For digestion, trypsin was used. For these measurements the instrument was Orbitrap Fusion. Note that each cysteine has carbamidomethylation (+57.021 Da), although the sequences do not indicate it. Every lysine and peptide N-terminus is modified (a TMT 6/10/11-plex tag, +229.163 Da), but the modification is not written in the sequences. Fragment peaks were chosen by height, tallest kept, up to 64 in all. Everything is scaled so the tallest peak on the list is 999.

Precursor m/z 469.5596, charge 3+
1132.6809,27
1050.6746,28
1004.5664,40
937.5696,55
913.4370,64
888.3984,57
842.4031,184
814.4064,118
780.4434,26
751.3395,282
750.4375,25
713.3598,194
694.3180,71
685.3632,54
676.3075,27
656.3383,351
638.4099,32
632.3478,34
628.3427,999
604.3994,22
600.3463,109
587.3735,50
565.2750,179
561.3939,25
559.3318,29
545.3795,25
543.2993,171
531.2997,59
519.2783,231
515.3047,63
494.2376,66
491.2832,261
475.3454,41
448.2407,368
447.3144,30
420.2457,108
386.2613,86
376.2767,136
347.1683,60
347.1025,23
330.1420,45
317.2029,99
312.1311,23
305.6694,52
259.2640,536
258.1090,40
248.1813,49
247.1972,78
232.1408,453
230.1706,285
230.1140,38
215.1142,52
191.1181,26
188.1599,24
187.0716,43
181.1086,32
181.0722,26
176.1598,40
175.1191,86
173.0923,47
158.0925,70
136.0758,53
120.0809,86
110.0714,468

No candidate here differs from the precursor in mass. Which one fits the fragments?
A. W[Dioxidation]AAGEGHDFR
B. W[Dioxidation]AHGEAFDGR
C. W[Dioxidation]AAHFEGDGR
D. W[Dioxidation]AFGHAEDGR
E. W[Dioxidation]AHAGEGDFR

B
Count of matched b and y ions: 4 for A, 14 for B, 6 for C, 6 for D and 8 for E.

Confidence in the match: 90%
Labelled peaks:
* 628.3427 = a3
* 110.0714 = Imm-H
* 232.1408 = y2
* 448.2407 = b1
* 656.3383 = b3
* 230.1706 = tag ion
* 751.3395 = y7
* 491.2832 = a2
* 519.2783 = b2
* 713.3598 = b4
* 842.4031 = b5
* 565.2750 = y5
* 814.4064 = a5
* 420.2457 = a1
* 175.1191 = y1
* 120.0809 = Imm-F
* 694.3180 = y6
* 158.0925 = y1-17
* 494.2376 = y4
* 913.4370 = b6
* 347.1683 = y3
* 888.3984 = y8
* 685.3632 = a4
* 215.1142 = y2-17
* 330.1420 = y3-17
* 187.0716 = internal-GE
* 258.1090 = internal-GEA
* 676.3075 = y6-18